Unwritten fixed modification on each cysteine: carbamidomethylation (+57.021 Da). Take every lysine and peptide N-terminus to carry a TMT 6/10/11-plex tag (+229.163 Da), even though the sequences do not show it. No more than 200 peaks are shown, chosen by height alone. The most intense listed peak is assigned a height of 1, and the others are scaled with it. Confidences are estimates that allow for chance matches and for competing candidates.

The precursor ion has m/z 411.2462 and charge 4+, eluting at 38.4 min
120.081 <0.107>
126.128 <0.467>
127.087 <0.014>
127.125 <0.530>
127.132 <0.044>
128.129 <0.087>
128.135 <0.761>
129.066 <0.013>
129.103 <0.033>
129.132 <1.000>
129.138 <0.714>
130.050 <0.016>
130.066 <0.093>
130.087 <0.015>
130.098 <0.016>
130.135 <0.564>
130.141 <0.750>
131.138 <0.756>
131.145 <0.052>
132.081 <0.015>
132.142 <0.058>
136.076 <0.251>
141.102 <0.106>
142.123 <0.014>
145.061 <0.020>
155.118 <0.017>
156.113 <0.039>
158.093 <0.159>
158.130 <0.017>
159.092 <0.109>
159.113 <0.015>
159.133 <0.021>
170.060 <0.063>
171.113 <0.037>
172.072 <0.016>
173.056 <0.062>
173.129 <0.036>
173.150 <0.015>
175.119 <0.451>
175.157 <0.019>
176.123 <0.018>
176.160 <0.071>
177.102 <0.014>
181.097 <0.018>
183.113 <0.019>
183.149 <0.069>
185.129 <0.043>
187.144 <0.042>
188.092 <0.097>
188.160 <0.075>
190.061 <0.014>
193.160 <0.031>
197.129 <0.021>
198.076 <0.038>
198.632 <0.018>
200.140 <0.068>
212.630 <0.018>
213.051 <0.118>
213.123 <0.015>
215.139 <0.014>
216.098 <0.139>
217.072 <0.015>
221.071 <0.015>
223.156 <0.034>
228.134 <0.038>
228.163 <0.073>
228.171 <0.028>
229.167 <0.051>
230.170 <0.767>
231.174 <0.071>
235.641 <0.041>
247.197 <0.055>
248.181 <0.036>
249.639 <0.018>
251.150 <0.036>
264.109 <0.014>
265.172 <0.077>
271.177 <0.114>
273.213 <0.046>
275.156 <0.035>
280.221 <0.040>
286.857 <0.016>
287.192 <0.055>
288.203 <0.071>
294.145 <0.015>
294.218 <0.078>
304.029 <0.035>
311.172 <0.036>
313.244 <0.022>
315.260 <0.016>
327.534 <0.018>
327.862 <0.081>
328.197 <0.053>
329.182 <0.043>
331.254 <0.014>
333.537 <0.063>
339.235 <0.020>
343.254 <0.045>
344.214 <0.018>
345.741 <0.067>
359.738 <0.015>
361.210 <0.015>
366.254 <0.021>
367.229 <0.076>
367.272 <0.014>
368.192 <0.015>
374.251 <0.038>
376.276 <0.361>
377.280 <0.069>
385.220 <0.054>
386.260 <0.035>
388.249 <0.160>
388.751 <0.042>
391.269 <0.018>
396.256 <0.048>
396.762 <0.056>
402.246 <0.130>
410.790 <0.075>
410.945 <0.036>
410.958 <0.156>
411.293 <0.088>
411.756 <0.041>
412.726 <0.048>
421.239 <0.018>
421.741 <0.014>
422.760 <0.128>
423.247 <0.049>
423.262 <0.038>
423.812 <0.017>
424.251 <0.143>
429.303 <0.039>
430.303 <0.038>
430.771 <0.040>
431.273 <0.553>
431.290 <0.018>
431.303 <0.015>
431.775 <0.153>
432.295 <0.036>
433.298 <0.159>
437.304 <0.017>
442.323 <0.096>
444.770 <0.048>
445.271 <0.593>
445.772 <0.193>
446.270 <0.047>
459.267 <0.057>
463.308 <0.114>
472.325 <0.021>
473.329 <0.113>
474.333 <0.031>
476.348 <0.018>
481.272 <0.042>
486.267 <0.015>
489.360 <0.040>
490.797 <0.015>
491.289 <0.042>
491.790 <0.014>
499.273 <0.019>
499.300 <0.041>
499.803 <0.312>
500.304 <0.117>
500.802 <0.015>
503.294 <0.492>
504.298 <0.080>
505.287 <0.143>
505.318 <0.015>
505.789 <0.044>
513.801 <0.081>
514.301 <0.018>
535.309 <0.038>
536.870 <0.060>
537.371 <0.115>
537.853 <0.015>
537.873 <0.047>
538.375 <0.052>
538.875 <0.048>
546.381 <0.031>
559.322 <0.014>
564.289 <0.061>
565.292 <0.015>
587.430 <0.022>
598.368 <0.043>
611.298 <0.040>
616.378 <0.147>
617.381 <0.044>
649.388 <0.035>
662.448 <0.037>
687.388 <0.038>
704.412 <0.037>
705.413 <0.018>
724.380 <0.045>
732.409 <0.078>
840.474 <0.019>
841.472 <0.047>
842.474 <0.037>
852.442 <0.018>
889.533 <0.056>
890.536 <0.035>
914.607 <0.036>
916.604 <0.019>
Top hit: KMGNHLTNLR, secure, 99%
Mods: only the fixed ones | Calculated monoisotopic mass: 1640.9550 Da | Backbone bonds with an ion: 9 of 9 | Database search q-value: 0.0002 | Observed mass: 1640.956 Da
Fragment ions: 126.13 tag reporter, 127.13 tag reporter, 127.13 tag reporter, 128.13 tag reporter, 128.14 tag reporter, 129.13 tag reporter, 129.14 tag reporter, 130.14 tag reporter, 130.14 tag reporter, 131.14 tag reporter, 131.15 tag reporter, 132.14 tag reporter isotope, 158.09 y1-17, 175.12 y1, 176.12 y1 isotope, 230.17 cleaved tag, 231.17 cleaved tag isotope, 271.18 y2-17, 288.20 y2, 294.22 b1(2+), 311.17 internal LTN-18, 329.18 internal LTN, 359.74 b2(2+), 385.22 y3-17, 388.25 b3(2+), 388.75 b3(2+) isotope, 402.25 y3, 445.27 b4(2+), 445.77 b4(2+) isotope, 446.27 b4(2+) 2nd isotope, 486.27 y4-17, 503.29 y4, 504.30 y4 isotope, 505.29 b5-17(2+), 505.79 b5-17(2+) isotope, 513.80 b5(2+), 514.30 b5(2+) isotope, 587.43 b1, 598.37 y5-18, 616.38 y5, 617.38 y5 isotope, 889.53 b4, 890.54 b4 isotope

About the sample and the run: This one is from Mus musculus. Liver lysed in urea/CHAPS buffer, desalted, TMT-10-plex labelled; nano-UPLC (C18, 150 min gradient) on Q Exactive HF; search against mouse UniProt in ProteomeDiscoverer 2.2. Recorded for this sample: material: liver. Peptides were generated by digestion with trypsin. Instrument for these spectra: Q Exactive HF.